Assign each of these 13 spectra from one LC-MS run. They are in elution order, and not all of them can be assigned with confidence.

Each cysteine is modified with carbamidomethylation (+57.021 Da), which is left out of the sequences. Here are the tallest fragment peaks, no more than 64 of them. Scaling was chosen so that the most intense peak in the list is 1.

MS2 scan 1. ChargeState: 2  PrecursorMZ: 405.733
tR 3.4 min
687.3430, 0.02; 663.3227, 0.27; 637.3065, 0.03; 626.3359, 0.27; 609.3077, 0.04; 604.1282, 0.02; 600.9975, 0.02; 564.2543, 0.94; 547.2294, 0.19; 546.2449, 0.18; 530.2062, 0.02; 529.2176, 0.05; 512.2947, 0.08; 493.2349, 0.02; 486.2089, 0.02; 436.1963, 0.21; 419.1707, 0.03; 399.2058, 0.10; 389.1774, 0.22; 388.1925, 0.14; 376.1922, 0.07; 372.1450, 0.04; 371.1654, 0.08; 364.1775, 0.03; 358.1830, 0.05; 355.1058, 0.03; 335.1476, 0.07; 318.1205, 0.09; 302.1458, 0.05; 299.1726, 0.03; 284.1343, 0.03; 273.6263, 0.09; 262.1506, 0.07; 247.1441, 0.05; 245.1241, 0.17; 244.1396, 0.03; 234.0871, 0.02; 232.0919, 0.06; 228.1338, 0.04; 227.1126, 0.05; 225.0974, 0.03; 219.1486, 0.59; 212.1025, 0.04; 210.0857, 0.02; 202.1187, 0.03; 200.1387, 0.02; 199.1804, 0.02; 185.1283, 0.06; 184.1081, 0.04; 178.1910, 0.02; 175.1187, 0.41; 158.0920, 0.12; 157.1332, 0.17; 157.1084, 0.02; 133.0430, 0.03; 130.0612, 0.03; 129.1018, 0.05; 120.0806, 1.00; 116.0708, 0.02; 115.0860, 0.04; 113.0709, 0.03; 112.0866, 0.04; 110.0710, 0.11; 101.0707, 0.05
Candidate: ALNLHSR
Conf.: leaning, 75%
Other candidates: none in contention
Ions assigned: 175.1187 y1 | 262.1506 y2 | 399.2058 y3 | 512.2947 y4 | 626.3359 y5 | 185.1283 b2 | 299.1726 b3 | 157.1084 y1-H2O | 158.0920 y1-NH3 | 244.1396 y2-H2O | 245.1241 y2-NH3 | 609.3077 y5-NH3 | 157.1332 a2 | 110.0710 imm(H) | 112.0866 imm(R-NH3)

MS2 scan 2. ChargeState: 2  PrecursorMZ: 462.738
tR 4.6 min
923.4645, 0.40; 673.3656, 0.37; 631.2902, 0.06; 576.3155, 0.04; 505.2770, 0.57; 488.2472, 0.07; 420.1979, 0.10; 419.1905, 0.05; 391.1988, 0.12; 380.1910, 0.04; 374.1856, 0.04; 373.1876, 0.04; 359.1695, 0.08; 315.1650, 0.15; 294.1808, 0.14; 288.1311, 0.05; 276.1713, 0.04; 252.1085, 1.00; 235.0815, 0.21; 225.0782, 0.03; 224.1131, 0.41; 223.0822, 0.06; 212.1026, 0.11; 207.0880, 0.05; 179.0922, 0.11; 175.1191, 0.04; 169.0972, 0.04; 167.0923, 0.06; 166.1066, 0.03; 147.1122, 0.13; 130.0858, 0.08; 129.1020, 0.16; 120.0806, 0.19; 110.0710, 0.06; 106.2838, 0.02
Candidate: no peptide assigned

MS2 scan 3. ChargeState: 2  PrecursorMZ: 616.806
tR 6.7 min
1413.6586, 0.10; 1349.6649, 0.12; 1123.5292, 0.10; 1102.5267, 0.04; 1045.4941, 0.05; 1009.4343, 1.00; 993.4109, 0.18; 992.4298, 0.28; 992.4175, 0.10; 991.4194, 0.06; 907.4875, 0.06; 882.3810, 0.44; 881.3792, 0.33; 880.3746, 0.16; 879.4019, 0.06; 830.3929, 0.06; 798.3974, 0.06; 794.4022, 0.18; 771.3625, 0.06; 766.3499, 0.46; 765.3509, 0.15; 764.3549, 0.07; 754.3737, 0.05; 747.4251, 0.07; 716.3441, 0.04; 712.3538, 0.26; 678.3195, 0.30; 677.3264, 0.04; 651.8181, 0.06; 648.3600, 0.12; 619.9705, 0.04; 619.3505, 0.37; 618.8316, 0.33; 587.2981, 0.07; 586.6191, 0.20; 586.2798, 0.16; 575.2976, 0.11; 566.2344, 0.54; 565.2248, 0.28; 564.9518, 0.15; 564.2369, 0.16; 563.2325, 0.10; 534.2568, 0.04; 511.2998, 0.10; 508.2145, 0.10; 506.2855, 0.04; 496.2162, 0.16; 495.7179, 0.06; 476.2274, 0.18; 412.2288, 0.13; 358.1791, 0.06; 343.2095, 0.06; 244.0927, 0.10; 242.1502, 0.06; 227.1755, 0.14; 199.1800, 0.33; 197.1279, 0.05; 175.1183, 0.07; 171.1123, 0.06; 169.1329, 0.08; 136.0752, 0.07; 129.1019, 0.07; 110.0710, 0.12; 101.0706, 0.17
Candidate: unidentified

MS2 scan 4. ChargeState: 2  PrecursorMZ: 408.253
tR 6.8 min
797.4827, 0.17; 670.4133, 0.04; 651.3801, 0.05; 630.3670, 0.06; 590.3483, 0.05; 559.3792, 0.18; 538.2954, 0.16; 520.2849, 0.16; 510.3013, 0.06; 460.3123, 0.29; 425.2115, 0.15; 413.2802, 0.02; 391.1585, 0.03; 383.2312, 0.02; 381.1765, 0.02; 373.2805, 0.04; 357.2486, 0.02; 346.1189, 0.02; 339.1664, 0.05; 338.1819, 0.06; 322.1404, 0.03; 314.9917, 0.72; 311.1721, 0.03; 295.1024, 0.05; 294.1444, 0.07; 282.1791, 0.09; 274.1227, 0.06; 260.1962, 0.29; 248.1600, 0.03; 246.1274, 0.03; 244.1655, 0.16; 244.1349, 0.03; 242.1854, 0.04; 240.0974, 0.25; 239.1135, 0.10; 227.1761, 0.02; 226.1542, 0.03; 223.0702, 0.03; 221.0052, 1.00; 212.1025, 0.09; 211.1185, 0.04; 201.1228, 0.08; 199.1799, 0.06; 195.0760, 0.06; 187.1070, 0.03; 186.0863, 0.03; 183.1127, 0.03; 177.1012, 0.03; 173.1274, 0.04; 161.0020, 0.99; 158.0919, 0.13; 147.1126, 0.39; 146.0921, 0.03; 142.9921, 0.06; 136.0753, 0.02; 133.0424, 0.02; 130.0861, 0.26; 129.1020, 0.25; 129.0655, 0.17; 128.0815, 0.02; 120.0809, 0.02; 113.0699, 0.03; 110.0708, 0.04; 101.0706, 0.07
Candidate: QQVSLLK
Conf.: fairly confident, 95%
Other candidates: none in contention
Backbone bonds with an ion: 5 of 6
Ions assigned: 147.1126 y1 | 260.1962 y2 | 373.2805 y3 | 460.3123 y4 | 559.3792 y5 | 129.1020 y1-H2O | 130.0861 y1-NH3 | 242.1854 y2-H2O | 670.4133 y6-NH3 | 239.1135 b2-H2O | 240.0974 b2-NH3 | 338.1819 b3-H2O | 339.1664 b3-NH3 | 425.2115 b4-H2O | 538.2954 b5-H2O | 651.3801 b6-H2O | 101.0706 a1

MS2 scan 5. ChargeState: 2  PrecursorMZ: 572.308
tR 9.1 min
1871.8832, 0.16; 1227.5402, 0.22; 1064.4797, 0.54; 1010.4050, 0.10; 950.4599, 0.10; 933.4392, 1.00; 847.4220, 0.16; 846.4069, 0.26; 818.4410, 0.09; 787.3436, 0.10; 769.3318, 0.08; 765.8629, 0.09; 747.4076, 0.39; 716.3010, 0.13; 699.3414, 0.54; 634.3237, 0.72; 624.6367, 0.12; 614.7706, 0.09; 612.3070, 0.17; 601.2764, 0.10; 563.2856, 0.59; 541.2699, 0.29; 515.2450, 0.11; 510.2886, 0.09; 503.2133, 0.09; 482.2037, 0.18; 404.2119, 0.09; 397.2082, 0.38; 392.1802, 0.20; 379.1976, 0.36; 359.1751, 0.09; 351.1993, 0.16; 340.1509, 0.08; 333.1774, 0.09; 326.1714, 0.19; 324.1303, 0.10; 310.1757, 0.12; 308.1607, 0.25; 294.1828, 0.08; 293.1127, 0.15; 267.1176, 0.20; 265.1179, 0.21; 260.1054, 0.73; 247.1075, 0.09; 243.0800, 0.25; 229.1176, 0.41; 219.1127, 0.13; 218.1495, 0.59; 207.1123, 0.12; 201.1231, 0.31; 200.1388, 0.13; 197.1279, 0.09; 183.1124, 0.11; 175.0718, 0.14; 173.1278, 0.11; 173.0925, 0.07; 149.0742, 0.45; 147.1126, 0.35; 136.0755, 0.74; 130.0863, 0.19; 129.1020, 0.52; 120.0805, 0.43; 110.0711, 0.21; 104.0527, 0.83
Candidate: no confident match
Some peaks fit a peptide that may have been co-isolated: MQVEYMSFSAHADAK (3+, m/z 572.26): 147.1126 y1 | 218.1495 y2 | 260.1054 b2 | 333.1774 y3 | 359.1751 b3 | 404.2119 y4 | 541.2699 y5 | 612.3070 y6 | 699.3414 y7 | 846.4069 y8 | 933.4392 y9 | 1064.4797 y10 | 1227.5402 y11

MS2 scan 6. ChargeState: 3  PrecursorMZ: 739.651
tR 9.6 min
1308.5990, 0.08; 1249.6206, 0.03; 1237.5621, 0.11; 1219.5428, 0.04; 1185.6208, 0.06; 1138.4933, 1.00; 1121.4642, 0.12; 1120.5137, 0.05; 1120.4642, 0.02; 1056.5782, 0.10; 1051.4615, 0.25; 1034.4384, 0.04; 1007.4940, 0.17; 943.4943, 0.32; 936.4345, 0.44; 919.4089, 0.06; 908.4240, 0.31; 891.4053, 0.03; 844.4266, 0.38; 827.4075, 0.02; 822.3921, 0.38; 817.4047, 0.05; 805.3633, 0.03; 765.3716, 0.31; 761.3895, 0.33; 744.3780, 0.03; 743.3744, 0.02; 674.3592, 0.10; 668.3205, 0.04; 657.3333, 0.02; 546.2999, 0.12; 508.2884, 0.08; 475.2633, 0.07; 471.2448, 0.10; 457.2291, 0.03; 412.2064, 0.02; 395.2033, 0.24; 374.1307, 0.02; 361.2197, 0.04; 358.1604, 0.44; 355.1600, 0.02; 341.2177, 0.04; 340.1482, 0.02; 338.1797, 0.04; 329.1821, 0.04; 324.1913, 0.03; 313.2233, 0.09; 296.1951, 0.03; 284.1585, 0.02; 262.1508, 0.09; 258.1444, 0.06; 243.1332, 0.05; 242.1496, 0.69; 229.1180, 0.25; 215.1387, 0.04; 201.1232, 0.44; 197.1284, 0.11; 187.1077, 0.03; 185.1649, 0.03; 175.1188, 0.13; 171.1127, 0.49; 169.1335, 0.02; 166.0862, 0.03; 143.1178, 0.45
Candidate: unidentified

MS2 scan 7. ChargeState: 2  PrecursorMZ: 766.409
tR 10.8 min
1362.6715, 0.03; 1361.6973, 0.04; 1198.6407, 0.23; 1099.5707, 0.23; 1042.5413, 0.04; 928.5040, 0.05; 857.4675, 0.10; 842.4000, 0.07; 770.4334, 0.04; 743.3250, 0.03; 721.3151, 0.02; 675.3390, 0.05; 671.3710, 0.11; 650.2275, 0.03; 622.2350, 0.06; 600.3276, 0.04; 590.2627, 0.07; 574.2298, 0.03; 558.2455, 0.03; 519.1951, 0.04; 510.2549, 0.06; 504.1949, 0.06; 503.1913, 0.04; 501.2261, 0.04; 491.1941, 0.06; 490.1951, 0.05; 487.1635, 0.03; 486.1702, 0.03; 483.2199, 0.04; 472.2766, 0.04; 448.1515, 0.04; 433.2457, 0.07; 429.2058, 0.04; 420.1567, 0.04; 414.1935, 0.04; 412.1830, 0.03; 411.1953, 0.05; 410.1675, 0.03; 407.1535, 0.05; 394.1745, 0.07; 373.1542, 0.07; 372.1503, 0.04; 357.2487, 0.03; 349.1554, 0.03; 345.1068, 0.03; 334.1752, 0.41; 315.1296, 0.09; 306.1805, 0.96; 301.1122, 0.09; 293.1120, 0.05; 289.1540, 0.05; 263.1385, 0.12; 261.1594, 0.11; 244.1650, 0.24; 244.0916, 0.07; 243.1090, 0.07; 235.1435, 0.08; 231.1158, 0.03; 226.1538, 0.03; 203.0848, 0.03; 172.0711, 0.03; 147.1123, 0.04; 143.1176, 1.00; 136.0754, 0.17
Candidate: unassigned

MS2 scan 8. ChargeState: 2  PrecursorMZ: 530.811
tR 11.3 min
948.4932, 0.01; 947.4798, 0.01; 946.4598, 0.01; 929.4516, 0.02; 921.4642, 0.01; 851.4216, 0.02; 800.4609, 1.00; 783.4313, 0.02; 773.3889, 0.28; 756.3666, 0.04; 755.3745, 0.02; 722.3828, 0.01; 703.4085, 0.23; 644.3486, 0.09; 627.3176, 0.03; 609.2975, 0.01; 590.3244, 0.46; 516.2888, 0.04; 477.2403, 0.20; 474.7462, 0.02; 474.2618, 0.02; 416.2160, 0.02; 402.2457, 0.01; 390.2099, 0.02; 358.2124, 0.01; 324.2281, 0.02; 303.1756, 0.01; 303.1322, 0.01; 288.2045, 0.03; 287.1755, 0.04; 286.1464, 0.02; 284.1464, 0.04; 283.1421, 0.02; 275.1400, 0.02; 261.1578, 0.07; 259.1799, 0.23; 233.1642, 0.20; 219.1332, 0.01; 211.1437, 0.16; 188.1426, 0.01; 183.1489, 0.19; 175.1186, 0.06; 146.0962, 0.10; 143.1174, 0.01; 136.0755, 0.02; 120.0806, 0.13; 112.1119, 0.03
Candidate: IFPLISQSR
Conf.: fairly confident, 95%
Other candidates: none in contention
Backbone bonds with an ion: 6 of 8
Ions assigned: 175.1186 y1 | 390.2099 y3 | 477.2403 y4 | 590.3244 y5 | 703.4085 y6 | 800.4609 y7 | 261.1578 b2 | 358.2124 b3 | 783.4313 y7-NH3 | 233.1642 a2 | 183.1489 internal PL-CO | 211.1437 internal PL | 324.2281 internal PLI | 416.2160 internal ISQS | 120.0806 imm(F)

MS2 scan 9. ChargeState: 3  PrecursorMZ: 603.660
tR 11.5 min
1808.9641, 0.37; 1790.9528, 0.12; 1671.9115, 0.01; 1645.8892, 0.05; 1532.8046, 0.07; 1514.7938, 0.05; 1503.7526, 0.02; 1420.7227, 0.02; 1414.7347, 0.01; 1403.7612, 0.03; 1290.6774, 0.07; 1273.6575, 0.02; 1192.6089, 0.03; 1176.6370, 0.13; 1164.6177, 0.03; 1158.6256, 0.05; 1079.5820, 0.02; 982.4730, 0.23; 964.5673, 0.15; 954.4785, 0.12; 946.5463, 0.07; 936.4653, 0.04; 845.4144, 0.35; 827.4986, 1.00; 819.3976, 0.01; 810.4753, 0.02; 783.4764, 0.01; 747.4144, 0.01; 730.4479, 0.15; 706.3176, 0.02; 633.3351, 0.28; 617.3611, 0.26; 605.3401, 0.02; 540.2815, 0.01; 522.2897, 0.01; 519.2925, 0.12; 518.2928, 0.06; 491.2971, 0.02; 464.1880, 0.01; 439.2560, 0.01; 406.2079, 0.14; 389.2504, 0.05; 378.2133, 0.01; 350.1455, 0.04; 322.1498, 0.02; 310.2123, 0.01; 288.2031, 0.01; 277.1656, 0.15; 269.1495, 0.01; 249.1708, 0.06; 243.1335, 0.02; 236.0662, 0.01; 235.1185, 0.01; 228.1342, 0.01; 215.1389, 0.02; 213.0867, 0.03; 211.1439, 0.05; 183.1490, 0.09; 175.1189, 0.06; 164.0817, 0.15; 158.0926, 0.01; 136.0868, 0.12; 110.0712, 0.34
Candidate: HLEEGRLYPPLDTIR
Conf.: doubtful, 25%
Other candidates: PPAPKSTQENNTKQLR (doubtful, 5%)
Ions assigned, assuming the first: 175.1189 y1 | 288.2031 y2 | 389.2504 y3 | 617.3611 y5 | 1671.9115 y14 | 1192.6089 b10 | 1420.7227 b12 | 158.0926 y1-NH3 | 1503.7526 b13-H2O | 1164.6177 a10 | 1808.9641 precursor | 110.0712 imm(H)

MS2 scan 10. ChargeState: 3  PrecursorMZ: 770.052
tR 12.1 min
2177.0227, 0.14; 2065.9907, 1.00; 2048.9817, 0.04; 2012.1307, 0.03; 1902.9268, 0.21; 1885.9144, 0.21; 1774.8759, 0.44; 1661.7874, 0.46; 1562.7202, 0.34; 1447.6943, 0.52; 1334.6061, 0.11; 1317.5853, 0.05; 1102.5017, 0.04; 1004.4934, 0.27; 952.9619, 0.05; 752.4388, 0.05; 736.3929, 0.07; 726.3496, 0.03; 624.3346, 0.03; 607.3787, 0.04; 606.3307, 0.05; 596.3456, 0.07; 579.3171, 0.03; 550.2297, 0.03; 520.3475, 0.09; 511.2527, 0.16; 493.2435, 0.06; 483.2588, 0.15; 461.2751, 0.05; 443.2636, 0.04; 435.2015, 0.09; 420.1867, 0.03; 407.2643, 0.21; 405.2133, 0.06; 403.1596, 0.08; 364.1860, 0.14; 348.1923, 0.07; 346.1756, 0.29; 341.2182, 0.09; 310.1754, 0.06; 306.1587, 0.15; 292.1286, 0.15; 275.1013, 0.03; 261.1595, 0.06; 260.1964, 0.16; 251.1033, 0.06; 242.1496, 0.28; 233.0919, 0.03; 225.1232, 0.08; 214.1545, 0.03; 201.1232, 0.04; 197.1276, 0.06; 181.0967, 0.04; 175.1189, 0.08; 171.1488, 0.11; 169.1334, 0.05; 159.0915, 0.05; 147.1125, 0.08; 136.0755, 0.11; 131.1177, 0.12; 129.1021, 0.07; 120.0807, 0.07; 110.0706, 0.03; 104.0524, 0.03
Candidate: none found

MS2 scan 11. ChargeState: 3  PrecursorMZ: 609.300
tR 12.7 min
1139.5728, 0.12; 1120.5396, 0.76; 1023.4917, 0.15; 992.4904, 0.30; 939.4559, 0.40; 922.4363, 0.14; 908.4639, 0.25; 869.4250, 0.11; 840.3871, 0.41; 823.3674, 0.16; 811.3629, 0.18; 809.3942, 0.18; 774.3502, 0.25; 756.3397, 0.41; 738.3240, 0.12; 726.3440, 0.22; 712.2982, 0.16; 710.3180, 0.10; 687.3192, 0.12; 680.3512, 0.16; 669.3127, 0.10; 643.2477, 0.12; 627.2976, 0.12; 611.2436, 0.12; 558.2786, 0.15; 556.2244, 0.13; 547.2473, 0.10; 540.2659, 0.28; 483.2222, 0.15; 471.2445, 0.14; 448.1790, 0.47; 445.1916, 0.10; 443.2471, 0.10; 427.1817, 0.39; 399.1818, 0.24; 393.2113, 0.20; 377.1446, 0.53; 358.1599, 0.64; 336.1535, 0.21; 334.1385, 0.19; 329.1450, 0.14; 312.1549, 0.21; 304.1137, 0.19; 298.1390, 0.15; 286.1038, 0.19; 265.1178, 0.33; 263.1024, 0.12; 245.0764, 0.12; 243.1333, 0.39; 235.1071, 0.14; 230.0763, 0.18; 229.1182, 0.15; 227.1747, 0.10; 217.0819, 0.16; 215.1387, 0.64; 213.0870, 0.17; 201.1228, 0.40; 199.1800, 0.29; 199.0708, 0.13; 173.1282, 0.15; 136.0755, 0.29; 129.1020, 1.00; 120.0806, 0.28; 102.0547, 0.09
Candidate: unassigned

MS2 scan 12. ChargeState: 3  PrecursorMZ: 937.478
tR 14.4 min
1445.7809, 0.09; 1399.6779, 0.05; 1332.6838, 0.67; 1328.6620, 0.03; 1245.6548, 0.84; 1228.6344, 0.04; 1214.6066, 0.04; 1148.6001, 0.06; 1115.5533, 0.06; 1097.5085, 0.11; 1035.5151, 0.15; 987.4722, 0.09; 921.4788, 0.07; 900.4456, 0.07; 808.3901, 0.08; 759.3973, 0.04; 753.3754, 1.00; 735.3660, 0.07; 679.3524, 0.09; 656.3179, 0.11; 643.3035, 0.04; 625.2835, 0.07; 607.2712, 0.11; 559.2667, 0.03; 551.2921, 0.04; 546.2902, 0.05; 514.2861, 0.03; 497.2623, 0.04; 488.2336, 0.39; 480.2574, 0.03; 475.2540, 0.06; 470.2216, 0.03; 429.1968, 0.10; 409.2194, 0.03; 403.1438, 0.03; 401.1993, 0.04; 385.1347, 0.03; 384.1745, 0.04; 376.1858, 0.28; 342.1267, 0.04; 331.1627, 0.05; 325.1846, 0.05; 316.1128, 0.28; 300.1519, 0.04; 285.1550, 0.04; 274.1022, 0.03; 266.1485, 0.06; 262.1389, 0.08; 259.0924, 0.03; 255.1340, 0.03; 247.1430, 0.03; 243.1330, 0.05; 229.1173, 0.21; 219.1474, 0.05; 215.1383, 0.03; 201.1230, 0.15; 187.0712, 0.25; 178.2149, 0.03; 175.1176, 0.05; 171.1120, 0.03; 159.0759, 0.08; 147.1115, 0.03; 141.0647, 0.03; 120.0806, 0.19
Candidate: no confident match

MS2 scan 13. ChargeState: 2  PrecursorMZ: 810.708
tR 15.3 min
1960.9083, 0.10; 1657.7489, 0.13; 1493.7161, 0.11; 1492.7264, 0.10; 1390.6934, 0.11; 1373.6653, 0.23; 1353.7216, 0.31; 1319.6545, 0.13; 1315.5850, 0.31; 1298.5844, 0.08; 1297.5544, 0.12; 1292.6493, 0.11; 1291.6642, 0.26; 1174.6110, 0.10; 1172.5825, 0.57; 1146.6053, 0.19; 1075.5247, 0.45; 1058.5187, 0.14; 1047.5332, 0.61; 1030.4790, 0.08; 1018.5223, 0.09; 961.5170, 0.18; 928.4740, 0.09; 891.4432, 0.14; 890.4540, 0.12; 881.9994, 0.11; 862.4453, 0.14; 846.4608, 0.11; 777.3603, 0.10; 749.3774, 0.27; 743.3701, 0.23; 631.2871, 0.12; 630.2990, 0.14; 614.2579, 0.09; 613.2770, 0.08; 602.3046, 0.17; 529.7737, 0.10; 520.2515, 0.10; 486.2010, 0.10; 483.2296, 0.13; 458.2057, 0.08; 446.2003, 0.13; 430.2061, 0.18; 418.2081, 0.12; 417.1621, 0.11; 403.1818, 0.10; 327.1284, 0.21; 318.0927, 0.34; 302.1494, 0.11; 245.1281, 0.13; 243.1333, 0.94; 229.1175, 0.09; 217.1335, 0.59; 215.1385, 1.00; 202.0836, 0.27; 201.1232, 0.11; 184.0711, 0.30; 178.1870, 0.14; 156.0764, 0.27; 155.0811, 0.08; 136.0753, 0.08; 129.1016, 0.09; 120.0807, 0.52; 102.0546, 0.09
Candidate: no confident match

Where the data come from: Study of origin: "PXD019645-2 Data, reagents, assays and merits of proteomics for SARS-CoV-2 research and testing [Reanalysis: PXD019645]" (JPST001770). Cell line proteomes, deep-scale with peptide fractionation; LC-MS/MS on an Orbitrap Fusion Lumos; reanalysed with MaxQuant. The peptides result from digestion with trypsin. Mass spectrometer: Orbitrap Fusion Lumos.